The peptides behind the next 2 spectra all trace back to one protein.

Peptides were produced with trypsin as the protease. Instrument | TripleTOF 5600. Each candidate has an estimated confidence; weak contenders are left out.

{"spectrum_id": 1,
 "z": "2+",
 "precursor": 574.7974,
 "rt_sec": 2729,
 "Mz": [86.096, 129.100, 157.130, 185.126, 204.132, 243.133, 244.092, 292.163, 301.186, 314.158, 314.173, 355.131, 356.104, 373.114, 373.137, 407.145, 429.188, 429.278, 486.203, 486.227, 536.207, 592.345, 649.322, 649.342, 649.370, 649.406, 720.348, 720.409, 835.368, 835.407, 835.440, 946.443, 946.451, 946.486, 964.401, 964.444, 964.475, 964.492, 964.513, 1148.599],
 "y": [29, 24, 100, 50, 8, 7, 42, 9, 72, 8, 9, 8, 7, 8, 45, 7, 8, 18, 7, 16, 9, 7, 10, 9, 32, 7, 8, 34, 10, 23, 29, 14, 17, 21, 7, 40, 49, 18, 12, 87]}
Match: AIEDAGYKPGK [99%]
Marked peaks: 157.130 a2, 1148.599 p, 301.186 y3, 185.126 b2, 964.475 y9, 373.137 internal EDAG, 244.092 internal DAG, 720.409 y7, 649.370 y6, 86.096 imm. L/I, 835.440 y8, 129.100 y1-H2O, 429.278 y4, 946.451 y9-H2O, 314.173 b3, 292.163 internal YK, 720.348 b7, 429.188 b4, 204.132 y2, 592.345 y5, 243.133 internal IE

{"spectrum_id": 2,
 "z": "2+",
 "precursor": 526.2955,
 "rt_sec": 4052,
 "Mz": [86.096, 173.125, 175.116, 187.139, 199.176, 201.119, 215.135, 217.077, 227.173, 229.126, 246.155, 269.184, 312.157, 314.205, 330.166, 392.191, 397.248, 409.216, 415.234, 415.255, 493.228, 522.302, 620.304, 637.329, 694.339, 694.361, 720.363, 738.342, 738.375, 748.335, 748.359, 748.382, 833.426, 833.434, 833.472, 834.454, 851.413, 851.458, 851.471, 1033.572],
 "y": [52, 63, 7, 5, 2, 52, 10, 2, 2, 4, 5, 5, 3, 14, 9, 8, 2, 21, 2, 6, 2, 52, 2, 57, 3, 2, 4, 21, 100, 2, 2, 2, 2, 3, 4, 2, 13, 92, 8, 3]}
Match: SLITDIYAR [99%]
Marked peaks: 738.375 y6, 851.458 y7, 173.125 a2, 637.329 y5, 522.302 y4, 86.096 imm. L/I, 201.119 b2, 409.216 y3, 314.205 b3, 215.135 internal IT, 330.166 internal ITD, 392.191 y3-NH3, 175.116 y1, 415.255 b4, 246.155 y2, 187.139 internal IT-CO, 229.126 y2-NH3, 720.363 y6-H2O, 833.434 y7-H2O, 312.157 internal ITD-H2O, 493.228 internal TDIY, 217.077 internal TD, 199.176 internal LI-CO, 397.248 b4-H2O, 227.173 internal LI, 620.304 y5-NH3

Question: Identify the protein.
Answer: Enolase (eno, A0A317GFU2, Limosilactobacillus reuteri).

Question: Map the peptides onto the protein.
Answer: SLITDIYAR (2-10), AIEDAGYKPGK (225-235).

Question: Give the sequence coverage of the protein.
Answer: They account for 20 of the protein's 440 residues (5%).